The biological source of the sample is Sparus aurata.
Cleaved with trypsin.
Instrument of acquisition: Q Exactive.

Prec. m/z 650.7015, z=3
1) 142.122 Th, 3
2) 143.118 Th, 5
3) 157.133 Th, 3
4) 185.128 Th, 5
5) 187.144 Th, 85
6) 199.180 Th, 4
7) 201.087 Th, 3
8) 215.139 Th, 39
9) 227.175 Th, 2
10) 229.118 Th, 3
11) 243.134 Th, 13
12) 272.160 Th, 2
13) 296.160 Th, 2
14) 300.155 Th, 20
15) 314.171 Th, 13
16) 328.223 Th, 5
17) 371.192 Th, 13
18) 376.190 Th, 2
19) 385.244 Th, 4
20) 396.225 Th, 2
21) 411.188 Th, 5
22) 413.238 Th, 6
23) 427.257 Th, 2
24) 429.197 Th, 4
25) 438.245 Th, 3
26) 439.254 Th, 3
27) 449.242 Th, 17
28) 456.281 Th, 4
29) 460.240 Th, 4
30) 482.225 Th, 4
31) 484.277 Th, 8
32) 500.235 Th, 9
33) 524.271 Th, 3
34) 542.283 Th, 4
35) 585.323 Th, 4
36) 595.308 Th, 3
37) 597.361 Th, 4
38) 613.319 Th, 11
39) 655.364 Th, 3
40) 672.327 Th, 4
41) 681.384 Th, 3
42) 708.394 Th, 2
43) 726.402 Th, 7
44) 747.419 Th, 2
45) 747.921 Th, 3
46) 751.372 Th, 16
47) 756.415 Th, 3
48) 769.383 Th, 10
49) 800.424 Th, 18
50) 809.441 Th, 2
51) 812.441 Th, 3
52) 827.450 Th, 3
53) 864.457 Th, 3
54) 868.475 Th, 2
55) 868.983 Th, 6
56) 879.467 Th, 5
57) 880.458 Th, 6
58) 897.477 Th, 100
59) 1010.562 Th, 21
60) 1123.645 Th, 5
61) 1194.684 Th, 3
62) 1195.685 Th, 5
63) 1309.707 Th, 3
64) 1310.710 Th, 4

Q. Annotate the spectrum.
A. 460.240 y4 | 800.424 y7 +PSR | 897.477 y8 +P | 449.242 y8(2+) | 1010.562 y9 +L | 1123.645 y10 +I | 1194.684 y11 +A | 1309.707 y12 +D | 655.364 y12(2+) | 747.419 y14(2+) +AL | 868.475 y16(2+) +LE | 215.139 b2 +TL | 328.223 b3 +L | 756.415 b7 | 827.450 b8 +A | 879.467 y8-H2O | 880.458 y8-NH3 | 439.254 b4-H2O | 809.441 b8-H2O | 187.144 a2 | 157.133 internal AL-CO | 185.128 internal AL | 199.180 internal LL-CO | 201.087 internal EA | 227.175 internal LL | 229.118 internal LD | 243.134 internal LE | 296.160 internal LEA-H2O | 300.155 internal ALD | 314.171 internal LEA | 371.192 internal ALDA | 413.238 internal LDAI | 427.257 internal LLEA | 429.197 internal EALD | 438.245 internal PPSR | 747.921 y14(2+) M+1 | 1310.710 y12 M+1

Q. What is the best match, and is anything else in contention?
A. TLLEALDAILPPSRPTDK
Match confidence: 0.99

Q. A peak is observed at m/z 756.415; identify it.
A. Ion: b7. m/z: 756.415. Corresponds to the first 7 residues (TLLEALD), charge 1+.

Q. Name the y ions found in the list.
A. y4, y7, y8, y9, y10, y11, y12, y14 and y16.

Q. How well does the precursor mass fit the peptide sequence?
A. That is an error of -0.3 ppm, since the calculated m/z is 650.7017.

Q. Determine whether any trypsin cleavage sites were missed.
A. No.